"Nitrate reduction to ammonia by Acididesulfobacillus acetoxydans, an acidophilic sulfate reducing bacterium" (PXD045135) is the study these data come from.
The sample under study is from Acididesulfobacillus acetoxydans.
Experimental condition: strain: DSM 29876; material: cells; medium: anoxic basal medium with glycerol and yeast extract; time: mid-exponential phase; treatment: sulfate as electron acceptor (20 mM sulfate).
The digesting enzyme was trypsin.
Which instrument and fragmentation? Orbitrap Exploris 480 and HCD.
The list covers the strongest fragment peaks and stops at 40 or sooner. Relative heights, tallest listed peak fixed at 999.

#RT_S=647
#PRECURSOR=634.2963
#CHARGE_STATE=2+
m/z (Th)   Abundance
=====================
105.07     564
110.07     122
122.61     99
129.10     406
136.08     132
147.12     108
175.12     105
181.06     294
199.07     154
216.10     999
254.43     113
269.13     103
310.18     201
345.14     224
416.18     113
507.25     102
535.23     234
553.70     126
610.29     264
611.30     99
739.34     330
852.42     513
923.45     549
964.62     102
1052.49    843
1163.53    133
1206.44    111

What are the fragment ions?
| m/z | ion |
|---|---|
| 129.10 | y1-H2O |
| 136.08 | Imm-Y |
| 147.12 | y1 |
| 199.07 | b2-NH3 |
| 216.10 | b2 |
| 310.18 | y2 |
| 345.14 | b3 |
| 416.18 | b4 |
| 610.29 | y5 |
| 739.34 | y6 |
| 852.42 | y7 |
| 923.45 | y8 |
| 1052.49 | y9 |
| 1163.53 | y10-NH3 |

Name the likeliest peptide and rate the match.
SQEALENGEYK
Posterior probability: 0.99

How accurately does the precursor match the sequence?
Calculation gives m/z 634.2937, hence an error of +4.1 ppm.

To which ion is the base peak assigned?
The peak at m/z 216.10 is the ion b2, which here means the first 2 residues (SQ), charge 1+.